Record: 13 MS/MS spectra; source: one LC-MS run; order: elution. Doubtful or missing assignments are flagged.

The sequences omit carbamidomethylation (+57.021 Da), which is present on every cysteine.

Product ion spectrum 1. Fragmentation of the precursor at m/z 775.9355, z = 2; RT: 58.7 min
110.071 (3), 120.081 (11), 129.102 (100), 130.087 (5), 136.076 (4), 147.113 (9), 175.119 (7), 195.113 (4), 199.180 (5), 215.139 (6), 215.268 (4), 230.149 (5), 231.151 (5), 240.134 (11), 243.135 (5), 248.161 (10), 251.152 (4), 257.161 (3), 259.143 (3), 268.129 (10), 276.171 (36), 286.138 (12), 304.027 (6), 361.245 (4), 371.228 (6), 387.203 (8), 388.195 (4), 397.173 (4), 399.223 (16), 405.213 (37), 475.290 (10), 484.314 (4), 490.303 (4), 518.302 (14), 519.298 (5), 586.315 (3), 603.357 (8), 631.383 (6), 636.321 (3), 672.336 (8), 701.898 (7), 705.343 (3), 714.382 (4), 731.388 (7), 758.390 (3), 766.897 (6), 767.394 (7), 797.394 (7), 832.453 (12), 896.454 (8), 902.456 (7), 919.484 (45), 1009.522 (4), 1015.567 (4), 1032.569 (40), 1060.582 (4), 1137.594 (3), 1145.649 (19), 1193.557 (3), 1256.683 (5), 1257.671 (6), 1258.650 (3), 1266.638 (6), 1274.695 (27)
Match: FKEILSTQQNLTK as its M+1 isotope
Chance of being right: 0.99
Identified fragments: 120.081 (immonium F), 129.102 (y(1)-H2O), 130.087 (y(1)-NH3), 147.113 (y(1)), 215.139 (internal LT), 230.149 (y(2)-H2O), 243.135 (internal EI), 248.161 (y(2)), 259.143 (b(2)-NH3), 276.171 (b(2)), 361.245 (y(3)), 371.228 (internal KEI), 387.203 (b(3)-H2O), 405.213 (b(3)), 475.290 (y(4)), 484.314 (internal KEIL), 490.303 (a(4)), 518.302 (b(4)), 586.315 (y(5)-NH3), 631.383 (b(5)), 701.898 (y(12)^2), 714.382 (y(6)-NH3), 832.453 (y(7)), 902.456 (y(8)-NH3), 919.484 (y(8)), 1032.569 (y(9)), 1145.649 (y(10)), 1256.683 (y(11)-H2O), 1257.671 (y(11)-NH3), 1274.695 (y(11))

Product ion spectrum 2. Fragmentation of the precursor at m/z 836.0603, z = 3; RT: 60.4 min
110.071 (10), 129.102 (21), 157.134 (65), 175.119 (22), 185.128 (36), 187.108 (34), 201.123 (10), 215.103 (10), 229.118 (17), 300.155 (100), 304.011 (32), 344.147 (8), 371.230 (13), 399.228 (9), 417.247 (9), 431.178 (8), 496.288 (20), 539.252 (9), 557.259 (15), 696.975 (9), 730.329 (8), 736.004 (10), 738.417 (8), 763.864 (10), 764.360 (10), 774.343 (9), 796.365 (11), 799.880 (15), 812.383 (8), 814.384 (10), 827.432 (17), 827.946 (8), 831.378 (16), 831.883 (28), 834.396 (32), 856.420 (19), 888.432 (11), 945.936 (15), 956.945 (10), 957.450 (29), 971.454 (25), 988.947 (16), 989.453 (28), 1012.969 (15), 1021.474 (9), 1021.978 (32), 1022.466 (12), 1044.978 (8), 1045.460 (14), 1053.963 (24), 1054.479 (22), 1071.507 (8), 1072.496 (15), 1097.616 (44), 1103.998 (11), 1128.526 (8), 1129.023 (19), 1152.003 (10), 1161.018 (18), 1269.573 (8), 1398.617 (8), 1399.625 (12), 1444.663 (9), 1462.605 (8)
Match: ALDVESDIAKENM(+15.99)THSNSEIER as its M+2 isotope
Chance of being right: 0.75
Competing matches: ALDVESDIAKEN(+0.98)M(+15.99)THSNSEIER as its M+1 isotope (prob. 0.25)
The extra dalton could be deamidation or an isotope peak.
Protein: Zinc ribbon domain protein (HCBAA847_0271, A0AAI8ML17) | Position in protein: 92-113
Identified fragments under the best match: 110.071 (immonium H), 157.134 (a(2)), 175.119 (y(1)), 185.128 (b(2)), 300.155 (b(3)), 344.147 (internal DVE), 371.230 (a(4)), 399.228 (b(4)), 417.247 (y(3)), 431.178 (internal DVES), 730.329 (b(7)), 831.378 (y(14)^2), 831.883 (y(14)^2 iso1), 834.396 (y(7)), 971.454 (y(8)), 988.947 (y(17)^2), 989.453 (y(17)^2 iso1), 1044.978 (y(18)-NH3^2), 1054.479 (y(9)-H2O), 1072.496 (y(9)), 1152.003 (y(20)-NH3^2), 1269.573 (y(11)-CH4SO), 1398.617 (y(12)-CH4SO), 1399.625 (y(12)-CH4SO iso1), 1462.605 (y(12))

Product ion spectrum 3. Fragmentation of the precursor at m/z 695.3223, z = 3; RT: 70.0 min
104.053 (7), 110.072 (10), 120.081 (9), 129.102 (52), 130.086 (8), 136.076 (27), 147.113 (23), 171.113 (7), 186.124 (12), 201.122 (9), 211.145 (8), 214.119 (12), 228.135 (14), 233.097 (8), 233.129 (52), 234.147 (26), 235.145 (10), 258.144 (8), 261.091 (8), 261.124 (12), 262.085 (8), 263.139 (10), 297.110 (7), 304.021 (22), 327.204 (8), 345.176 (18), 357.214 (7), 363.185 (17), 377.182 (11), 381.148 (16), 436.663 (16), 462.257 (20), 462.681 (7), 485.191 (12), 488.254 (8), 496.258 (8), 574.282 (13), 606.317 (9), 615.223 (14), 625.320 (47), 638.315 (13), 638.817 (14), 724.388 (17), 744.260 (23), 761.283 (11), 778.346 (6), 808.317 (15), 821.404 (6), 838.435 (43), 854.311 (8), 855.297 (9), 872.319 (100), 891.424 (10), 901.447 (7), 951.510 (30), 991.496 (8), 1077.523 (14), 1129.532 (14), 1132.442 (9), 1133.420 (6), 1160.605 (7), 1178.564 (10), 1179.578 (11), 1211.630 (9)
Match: NM(+15.99)THDEQPYLNVYVESK as its M+1 isotope
Chance of being right: 0.99
Protein: Prophage protein (HCBAA847_1873, A0AAI8MP07) | Position in protein: 125-141
Identified fragments: 104.053 (immonium M), 110.072 (immonium H), 129.102 (y(1)-H2O), 130.086 (y(1)-NH3), 136.076 (immonium Y), 147.113 (y(1)), 186.124 (internal NV-CO), 214.119 (internal NV), 228.135 (internal LN), 233.129 (internal PY-CO), 234.147 (y(2)), 235.145 (internal VY-CO), 261.124 (internal PY), 262.085 (b(2)), 263.139 (internal VY), 327.204 (internal LNV), 345.176 (y(3)-H2O), 363.185 (y(3)), 377.182 (internal NVY), 436.663 (b(7)^2), 462.257 (y(4)), 485.191 (b(8)^2), 488.254 (internal PYLN), 606.317 (y(10)^2), 615.223 (b(5)), 625.320 (y(5)), 724.388 (y(6)), 744.260 (b(6)), 808.317 (b(7)-CH4SO), 821.404 (y(7)-NH3), 838.435 (y(7)), 854.311 (b(7)-H2O), 855.297 (b(7)-NH3), 872.319 (b(7)), 951.510 (y(8)), 1132.442 (b(9)), 1211.630 (y(10))

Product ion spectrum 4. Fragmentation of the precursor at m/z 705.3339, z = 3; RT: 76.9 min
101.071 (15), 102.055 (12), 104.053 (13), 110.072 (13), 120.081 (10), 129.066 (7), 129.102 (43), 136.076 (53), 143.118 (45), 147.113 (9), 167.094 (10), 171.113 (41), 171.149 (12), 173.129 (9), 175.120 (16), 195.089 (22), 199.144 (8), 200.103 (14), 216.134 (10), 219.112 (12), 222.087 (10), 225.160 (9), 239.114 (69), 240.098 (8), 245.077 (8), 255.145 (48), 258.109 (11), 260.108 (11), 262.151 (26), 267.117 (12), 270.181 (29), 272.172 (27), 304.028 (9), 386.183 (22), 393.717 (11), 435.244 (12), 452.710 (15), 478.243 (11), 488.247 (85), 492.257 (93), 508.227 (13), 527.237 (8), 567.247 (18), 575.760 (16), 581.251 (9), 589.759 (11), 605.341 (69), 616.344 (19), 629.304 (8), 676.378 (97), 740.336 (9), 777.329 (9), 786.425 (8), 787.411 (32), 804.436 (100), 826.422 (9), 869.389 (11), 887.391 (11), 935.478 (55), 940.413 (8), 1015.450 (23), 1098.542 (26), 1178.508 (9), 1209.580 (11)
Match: THFKDEEQYMQAIGYPR as its M+1 isotope
Chance of being right: 0.99
Identified fragments: 101.071 (immonium Q), 102.055 (immonium E), 104.053 (immonium M), 110.072 (immonium H), 120.081 (immonium F), 136.076 (immonium Y), 143.118 (internal IG-CO), 171.113 (internal IG), 175.120 (y(1)), 200.103 (internal QA), 239.114 (b(2)), 240.098 (internal EQ-H2O), 245.077 (internal DE), 255.145 (y(2)-NH3), 258.109 (internal EQ), 260.108 (internal MQ), 272.172 (y(2)), 386.183 (b(3)), 492.257 (y(4)), 508.227 (b(8)^2), 581.251 (b(9)-NH3^2), 589.759 (b(9)^2), 605.341 (y(5)), 629.304 (b(5)), 676.378 (y(6)), 740.336 (b(6)-H2O), 787.411 (y(7)-NH3), 804.436 (y(7)), 887.391 (b(7)), 935.478 (y(8)), 1015.450 (b(8)), 1098.542 (y(9)), 1178.508 (b(9)), 1209.580 (y(10)-NH3)

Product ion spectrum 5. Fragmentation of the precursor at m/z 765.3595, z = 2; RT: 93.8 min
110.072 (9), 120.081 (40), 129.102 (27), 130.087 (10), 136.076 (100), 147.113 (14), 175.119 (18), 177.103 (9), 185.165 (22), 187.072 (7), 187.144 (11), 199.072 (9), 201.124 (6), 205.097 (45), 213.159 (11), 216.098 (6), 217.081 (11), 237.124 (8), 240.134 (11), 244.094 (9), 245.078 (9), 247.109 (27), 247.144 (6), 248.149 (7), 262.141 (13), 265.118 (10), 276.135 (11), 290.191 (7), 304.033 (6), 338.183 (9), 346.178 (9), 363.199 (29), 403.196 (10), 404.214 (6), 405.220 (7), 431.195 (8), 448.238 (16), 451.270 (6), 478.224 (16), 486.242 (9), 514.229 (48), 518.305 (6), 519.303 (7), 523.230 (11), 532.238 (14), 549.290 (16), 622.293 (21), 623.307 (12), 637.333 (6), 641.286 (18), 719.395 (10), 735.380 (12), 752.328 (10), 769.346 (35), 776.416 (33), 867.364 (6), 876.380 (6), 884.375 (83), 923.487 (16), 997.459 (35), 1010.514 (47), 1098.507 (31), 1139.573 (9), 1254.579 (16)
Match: FGAN(+0.98)ESFGGLTSVDK
Chance of being right: 0.99
Mass error: -0.1 ppm | Protein: Flagellar hook protein FlgE (flgE, A0AAI8QG01) | Position in protein: 572-586
Identified fragments: 120.081 (immonium F), 129.102 (y(1)-H2O), 130.087 (y(1)-NH3), 147.113 (y(1)), 177.103 (a(2)), 205.097 (b(2)), 244.094 (internal GAN(+0.98)), 262.141 (y(2)), 276.135 (b(3)), 448.238 (y(4)), 549.290 (y(5)), 719.395 (y(7)), 776.416 (y(8)), 923.487 (y(9)), 1010.514 (y(10)), 1139.573 (y(11)), 1254.579 (y(12))

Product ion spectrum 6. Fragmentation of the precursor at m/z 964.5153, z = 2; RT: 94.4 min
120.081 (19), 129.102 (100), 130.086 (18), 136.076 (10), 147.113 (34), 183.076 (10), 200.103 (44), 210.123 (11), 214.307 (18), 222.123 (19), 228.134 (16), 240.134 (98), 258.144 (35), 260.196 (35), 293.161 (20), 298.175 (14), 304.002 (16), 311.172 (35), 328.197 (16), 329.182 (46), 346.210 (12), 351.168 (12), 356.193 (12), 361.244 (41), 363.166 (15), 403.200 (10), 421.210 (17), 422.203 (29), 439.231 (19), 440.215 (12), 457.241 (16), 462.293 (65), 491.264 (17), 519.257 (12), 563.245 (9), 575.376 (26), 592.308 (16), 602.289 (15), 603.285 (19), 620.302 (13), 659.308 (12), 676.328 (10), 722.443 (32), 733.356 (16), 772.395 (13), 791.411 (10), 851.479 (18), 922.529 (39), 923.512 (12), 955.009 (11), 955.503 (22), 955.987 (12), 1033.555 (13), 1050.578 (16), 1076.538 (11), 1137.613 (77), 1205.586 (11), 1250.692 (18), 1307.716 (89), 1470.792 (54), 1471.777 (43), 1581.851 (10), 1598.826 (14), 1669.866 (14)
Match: EKAQYGLSQAEFITTLK as its M+1 isotope
Chance of being right: 0.99
Protein: Threonine--tRNA ligase (thrS, A0AAI8QHB7) | Position in protein: 579-595
Identified fragments: 120.081 (immonium F), 129.102 (y(1)-H2O), 130.086 (y(1)-NH3), 136.076 (immonium Y), 147.113 (y(1)), 200.103 (internal AQ), 240.134 (b(2)-H2O), 258.144 (b(2)), 260.196 (y(2)), 311.172 (b(3)-H2O), 328.197 (internal KAQ), 329.182 (b(3)), 361.244 (y(3)), 363.166 (internal AQY), 421.210 (internal YGLS), 439.231 (b(8)^2), 440.215 (b(4)-NH3), 457.241 (b(4)), 462.293 (y(4)), 491.264 (internal KAQY), 575.376 (y(5)), 592.308 (a(5)), 602.289 (b(5)-H2O), 603.285 (b(11)^2), 620.302 (b(5)), 659.308 (b(6)-H2O), 722.443 (y(6)), 733.356 (b(13)^2), 772.395 (b(7)-H2O), 791.411 (y(14)-NH3^2), 851.479 (y(7)), 922.529 (y(8)), 955.009 (prec-H2O^2), 955.503 (prec-NH3^2), 1033.555 (y(9)-NH3), 1050.578 (y(9)), 1076.538 (b(10)), 1137.613 (y(10)), 1205.586 (b(11)), 1250.692 (y(11)), 1307.716 (y(12)), 1470.792 (y(13)), 1598.826 (y(14)), 1669.866 (y(15))

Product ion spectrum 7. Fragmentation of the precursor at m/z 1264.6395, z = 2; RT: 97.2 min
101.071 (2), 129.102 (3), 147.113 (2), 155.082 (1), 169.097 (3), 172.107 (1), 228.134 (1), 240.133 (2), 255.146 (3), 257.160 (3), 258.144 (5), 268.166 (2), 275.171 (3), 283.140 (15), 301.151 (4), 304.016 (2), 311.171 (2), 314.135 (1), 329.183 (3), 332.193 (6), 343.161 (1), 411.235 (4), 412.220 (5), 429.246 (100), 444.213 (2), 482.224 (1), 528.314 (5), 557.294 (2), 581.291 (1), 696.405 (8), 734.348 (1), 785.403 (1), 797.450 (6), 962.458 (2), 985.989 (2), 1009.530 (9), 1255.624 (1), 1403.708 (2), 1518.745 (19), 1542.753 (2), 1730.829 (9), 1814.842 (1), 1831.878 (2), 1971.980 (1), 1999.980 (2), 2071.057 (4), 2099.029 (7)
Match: ITNLDVEYALRDDPDTPAVPGQK as its M+1 isotope
Chance of being right: 0.98
Protein: Nitrogen fixation protein NifU (HCBAA847_0472, A0AAI8MLA6) | Position in protein: 105-127
Identified fragments: 101.071 (immonium Q), 129.102 (y(1)-H2O), 147.113 (y(1)), 155.082 (internal PG), 169.097 (internal PA), 228.134 (internal NL), 257.160 (y(2)-H2O), 258.144 (y(2)-NH3), 268.166 (internal PAV), 275.171 (y(2)), 283.140 (internal PGQ), 311.171 (b(3)-H2O), 314.135 (internal PDT), 329.183 (b(3)), 332.193 (y(3)), 343.161 (internal NLD), 411.235 (y(4)-H2O), 412.220 (y(4)-NH3), 429.246 (y(4)), 482.224 (internal PDTPA), 528.314 (y(5)), 557.294 (b(5)), 581.291 (internal PDTPAV), 696.405 (y(7)), 785.403 (b(7)), 797.450 (y(8)), 985.989 (y(18)^2), 1009.530 (y(10)), 1255.624 (prec-NH3^2), 1403.708 (b(12)), 1518.745 (b(13)), 1730.829 (b(15)), 1814.842 (b(16)-NH3), 1831.878 (b(16)), 1999.980 (b(18)), 2099.029 (b(19))

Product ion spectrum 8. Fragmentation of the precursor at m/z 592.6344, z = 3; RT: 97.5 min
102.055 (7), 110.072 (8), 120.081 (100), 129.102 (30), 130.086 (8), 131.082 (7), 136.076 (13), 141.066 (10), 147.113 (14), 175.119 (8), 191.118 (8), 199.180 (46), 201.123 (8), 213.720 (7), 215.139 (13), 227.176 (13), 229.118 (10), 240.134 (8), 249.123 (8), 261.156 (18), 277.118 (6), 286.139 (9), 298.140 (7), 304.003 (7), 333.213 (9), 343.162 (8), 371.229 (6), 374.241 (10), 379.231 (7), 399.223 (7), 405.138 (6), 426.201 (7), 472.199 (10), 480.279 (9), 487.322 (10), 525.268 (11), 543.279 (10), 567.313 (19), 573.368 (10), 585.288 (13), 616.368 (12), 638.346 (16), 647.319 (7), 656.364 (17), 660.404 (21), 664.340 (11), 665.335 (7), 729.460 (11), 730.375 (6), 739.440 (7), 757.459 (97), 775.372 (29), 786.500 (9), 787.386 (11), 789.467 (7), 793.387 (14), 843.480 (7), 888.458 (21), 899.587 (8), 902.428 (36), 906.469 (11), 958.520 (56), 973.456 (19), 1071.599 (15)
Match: EKADVIFAN(+0.98)GYSFSVK
Chance of being right: 0.90
Mass error: +2.0 ppm | Protein: Uncharacterized protein (HCBAA847_2077, A0AAI8MPB6) | Position in protein: 114-129
Identified fragments: 102.055 (a(1)), 120.081 (immonium F), 129.102 (y(1)-H2O), 130.086 (y(1)-NH3), 136.076 (immonium Y), 147.113 (y(1)), 240.134 (b(2)-H2O), 286.139 (internal ADV), 333.213 (y(3)), 399.223 (internal ADVI), 426.201 (b(4)-H2O), 480.279 (y(4)), 525.268 (b(5)-H2O), 543.279 (b(5)), 567.313 (y(5)), 638.346 (b(6)-H2O), 656.364 (b(6)), 730.375 (y(6)), 787.386 (y(7)), 902.428 (y(8)), 973.456 (y(9))

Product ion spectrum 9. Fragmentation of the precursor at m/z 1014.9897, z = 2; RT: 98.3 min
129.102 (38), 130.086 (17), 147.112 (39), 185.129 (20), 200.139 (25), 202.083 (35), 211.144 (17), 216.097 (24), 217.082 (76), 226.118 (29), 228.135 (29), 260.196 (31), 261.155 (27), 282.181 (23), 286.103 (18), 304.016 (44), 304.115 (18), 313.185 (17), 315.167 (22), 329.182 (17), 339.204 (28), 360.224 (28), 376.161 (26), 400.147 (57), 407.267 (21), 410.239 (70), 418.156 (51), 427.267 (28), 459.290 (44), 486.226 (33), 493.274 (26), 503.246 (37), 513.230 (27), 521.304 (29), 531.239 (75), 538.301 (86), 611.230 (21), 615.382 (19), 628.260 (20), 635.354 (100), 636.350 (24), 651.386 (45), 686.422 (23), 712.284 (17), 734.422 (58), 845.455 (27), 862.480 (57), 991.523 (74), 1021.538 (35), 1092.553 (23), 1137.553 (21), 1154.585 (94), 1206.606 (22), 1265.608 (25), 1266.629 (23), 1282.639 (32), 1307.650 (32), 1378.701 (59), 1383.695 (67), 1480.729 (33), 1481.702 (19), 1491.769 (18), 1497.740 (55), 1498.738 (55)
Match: TDSNLNTQYEQVNNFLK as its M+1 isotope
Chance of being right: 0.99
Protein: MotA/TolQ/ExbB proton channel domain-containing protein (HCBAA847_1200, A0AAI8MNA7) | Position in protein: 509-525
Identified fragments: 129.102 (y(1)-H2O), 130.086 (y(1)-NH3), 147.112 (y(1)), 200.139 (internal NL-CO), 202.083 (internal SN), 216.097 (internal NT), 217.082 (b(2)), 228.135 (internal NL), 260.196 (y(2)), 286.103 (b(3)-H2O), 304.115 (b(3)), 315.167 (internal SNL), 329.182 (internal LNT), 376.161 (internal NNF), 400.147 (b(4)-H2O), 407.267 (y(3)), 418.156 (b(4)), 503.246 (a(5)), 513.230 (b(5)-H2O), 521.304 (y(4)), 531.239 (b(5)), 628.260 (b(6)-NH3), 635.354 (y(5)), 734.422 (y(6)), 845.455 (y(7)-NH3), 862.480 (y(7)), 991.523 (y(8)), 1137.553 (y(9)-NH3), 1154.585 (y(9)), 1265.608 (y(10)-NH3), 1282.639 (y(10)), 1383.695 (y(11)), 1480.729 (y(12)-NH3), 1497.740 (y(12)), 1498.738 (y(12) iso1)

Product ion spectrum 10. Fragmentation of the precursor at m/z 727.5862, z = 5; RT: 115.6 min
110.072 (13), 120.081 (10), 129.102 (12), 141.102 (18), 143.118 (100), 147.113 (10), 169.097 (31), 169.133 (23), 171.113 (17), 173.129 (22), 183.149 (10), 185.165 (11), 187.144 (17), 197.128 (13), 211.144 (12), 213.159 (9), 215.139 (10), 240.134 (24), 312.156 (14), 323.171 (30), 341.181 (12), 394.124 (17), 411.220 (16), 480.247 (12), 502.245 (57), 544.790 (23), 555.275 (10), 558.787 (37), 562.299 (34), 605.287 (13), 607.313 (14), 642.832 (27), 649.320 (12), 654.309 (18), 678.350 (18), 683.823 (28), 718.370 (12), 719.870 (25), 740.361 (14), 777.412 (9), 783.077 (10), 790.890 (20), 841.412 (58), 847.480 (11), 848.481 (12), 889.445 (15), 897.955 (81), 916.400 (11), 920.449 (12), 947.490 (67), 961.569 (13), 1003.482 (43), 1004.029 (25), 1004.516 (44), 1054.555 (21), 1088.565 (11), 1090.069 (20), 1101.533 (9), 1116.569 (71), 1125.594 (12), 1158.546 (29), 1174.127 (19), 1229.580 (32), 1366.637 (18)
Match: GIPVDIHPTENLPAATLVLTTLHAGGKFDQDTYK as its M+1 isotope
Chance of being right: 0.98
Protein: DNA gyrase subunit B (gyrB, A0AAI8QI99) | Position in protein: 77-110
Identified fragments: 110.072 (immonium H), 120.081 (immonium F), 129.102 (y(1)-H2O), 141.102 (internal PA-CO), 143.118 (a(2)), 147.113 (y(1)), 169.097 (internal PA), 169.133 (internal PV-CO), 171.113 (b(2)), 183.149 (internal IP-CO), 185.165 (internal LV-CO), 187.144 (internal TL-CO), 197.128 (internal PV), 211.144 (internal IP), 213.159 (internal LV), 215.139 (internal TL), 240.134 (internal PAA), 312.156 (internal PVD), 341.181 (internal PAAT), 411.220 (y(3)), 555.275 (internal PTENL), 562.299 (internal PVDIH), 654.309 (y(5)), 683.823 (y(12)^2), 740.361 (y(13)^2), 783.077 (y(22)^3), 790.890 (y(14)^2), 841.412 (y(15)^2), 889.445 (y(16)-NH3^2), 897.955 (y(16)^2), 916.400 (y(7)), 947.490 (y(17)^2), 1004.029 (y(18)^2), 1054.555 (y(19)^2), 1090.069 (y(20)^2), 1101.533 (y(9)), 1125.594 (y(21)^2), 1158.546 (y(10)), 1174.127 (y(22)^2), 1229.580 (y(11)), 1366.637 (y(12))

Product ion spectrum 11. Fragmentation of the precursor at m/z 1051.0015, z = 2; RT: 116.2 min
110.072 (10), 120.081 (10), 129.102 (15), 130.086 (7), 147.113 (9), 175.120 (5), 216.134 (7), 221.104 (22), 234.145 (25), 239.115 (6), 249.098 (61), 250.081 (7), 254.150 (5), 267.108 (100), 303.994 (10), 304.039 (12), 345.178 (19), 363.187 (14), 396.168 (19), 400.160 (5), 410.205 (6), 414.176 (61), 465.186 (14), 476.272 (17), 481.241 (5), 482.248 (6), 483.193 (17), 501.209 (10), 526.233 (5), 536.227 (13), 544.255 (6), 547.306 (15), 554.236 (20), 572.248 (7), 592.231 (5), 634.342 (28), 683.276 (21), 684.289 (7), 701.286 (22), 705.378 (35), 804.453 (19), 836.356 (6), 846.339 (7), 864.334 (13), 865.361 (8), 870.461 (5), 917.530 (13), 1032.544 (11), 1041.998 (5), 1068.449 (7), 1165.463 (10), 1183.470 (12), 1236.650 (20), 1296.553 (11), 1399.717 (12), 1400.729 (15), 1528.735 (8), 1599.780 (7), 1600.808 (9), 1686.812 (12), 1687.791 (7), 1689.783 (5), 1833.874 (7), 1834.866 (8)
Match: EHFSAEYGFDIVASAIESK as its M+1 isotope
Chance of being right: 0.99
Identified fragments: 110.072 (immonium H), 120.081 (immonium F), 129.102 (y(1)-H2O), 130.086 (y(1)-NH3), 147.113 (y(1)), 216.134 (y(2)-H2O), 234.145 (y(2)), 239.115 (a(2)), 249.098 (b(2)-H2O), 267.108 (b(2)), 345.178 (y(3)-H2O), 363.187 (y(3)), 396.168 (b(3)-H2O), 414.176 (b(3)), 476.272 (y(4)), 483.193 (b(4)-H2O), 501.209 (b(4)), 544.255 (a(5)), 547.306 (y(5)), 554.236 (b(5)-H2O), 572.248 (b(5)), 592.231 (b(10)^2), 634.342 (y(6)), 683.276 (b(6)-H2O), 701.286 (b(6)), 705.378 (y(7)), 804.453 (y(8)), 846.339 (b(7)-H2O), 917.530 (y(9)), 1032.544 (y(10)), 1041.998 (prec-NH3^2), 1068.449 (b(9)), 1165.463 (b(10)-H2O), 1183.470 (b(10)), 1236.650 (y(12)), 1296.553 (b(11)), 1399.717 (y(13)), 1400.729 (y(13) iso1), 1528.735 (y(14)), 1599.780 (y(15)), 1686.812 (y(16)), 1833.874 (y(17)), 1834.866 (y(17) iso1)

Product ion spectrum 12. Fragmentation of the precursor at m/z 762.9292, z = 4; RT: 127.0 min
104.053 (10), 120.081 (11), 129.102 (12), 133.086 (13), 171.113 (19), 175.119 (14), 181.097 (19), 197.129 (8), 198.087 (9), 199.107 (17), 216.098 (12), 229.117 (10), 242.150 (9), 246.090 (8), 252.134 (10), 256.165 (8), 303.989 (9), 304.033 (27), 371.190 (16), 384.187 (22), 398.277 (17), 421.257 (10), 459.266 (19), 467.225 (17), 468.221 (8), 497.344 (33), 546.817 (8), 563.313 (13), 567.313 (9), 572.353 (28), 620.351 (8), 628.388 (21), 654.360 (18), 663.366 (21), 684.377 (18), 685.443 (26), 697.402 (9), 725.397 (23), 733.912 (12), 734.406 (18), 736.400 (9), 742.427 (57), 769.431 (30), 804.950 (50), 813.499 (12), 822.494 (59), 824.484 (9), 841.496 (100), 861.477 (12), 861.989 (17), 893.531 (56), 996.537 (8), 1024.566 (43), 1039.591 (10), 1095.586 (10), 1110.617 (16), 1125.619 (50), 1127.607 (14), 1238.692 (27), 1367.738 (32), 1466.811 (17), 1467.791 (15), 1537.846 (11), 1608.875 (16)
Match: KGIVVMNVPTANTIAAVELTMAHLINAVR as its M+2 isotope
Chance of being right: 0.99
Protein: D-3-phosphoglycerate dehydrogenase (serA, A0AAI8MLS1) | Position in protein: 88-116
Identified fragments: 104.053 (immonium M), 171.113 (internal GI), 175.119 (y(1)), 181.097 (internal PT-H2O), 197.129 (internal VP), 198.087 (internal NT-H2O), 199.107 (internal PT), 216.098 (internal NT), 229.117 (internal VE), 242.150 (internal AAV), 246.090 (internal MN), 256.165 (internal IAA), 371.190 (internal AAVE), 384.187 (internal PTAN), 398.277 (b(4)), 421.257 (b(8)^2), 459.266 (y(4)), 497.344 (b(5)), 546.817 (b(11)-H2O^2), 563.313 (y(10)^2), 572.353 (y(5)), 628.388 (b(6)), 654.360 (b(13)-H2O^2), 663.366 (b(13)^2), 684.377 (y(12)^2), 685.443 (y(6)), 725.397 (b(7)-NH3), 733.912 (y(13)^2), 742.427 (b(7)), 769.431 (y(14)^2), 804.950 (y(15)^2), 813.499 (a(8)), 822.494 (y(7)), 824.484 (b(8)-NH3), 841.496 (b(8)), 861.477 (y(16)^2), 893.531 (y(8)), 1024.566 (y(9)), 1039.591 (b(10)), 1110.617 (b(11)), 1125.619 (y(10)), 1238.692 (y(11)), 1367.738 (y(12)), 1466.811 (y(13)), 1537.846 (y(14)), 1608.875 (y(15))

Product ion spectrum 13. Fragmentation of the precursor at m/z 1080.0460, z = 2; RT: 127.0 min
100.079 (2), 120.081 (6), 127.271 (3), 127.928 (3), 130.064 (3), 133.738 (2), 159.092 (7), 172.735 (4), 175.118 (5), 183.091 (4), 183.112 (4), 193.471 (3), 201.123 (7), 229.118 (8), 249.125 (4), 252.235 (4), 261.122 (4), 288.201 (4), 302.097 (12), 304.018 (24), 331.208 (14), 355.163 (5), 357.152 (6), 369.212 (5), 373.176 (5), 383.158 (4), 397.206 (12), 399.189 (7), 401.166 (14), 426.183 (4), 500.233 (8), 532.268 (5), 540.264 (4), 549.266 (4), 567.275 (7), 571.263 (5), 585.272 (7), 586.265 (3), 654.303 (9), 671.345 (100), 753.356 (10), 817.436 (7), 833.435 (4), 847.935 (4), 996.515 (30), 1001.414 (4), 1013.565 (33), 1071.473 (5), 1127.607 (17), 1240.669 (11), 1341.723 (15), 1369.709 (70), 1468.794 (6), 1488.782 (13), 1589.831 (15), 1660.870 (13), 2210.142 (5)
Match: N(+0.98)LSTWSVPYLPLDPQDVGR as its M+1 isotope
Chance of being right: 0.75
Identified fragments: 159.092 (immonium W), 175.118 (y(1)), 201.123 (a(2)), 229.118 (b(2)), 261.122 (internal PY), 331.208 (y(3)), 399.189 (b(4)-H2O), 585.272 (b(5)-H2O), 671.345 (y(6)), 996.515 (y(9)), 1369.709 (y(12)), 1468.794 (y(13))

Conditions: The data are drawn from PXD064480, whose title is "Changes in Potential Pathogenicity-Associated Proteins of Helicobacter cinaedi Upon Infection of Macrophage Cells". The analysed material came from Helicobacter cinaedi CCUG 18818 = ATCC BAA-847. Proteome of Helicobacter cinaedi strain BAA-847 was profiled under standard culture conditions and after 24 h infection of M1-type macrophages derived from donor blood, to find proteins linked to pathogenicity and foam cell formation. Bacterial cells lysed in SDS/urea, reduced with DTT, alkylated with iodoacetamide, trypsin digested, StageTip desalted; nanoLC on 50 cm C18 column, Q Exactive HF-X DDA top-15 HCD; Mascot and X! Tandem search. Recorded for this sample: strain: ATCC BAA-847. Proteins were subjected to digestion with trypsin.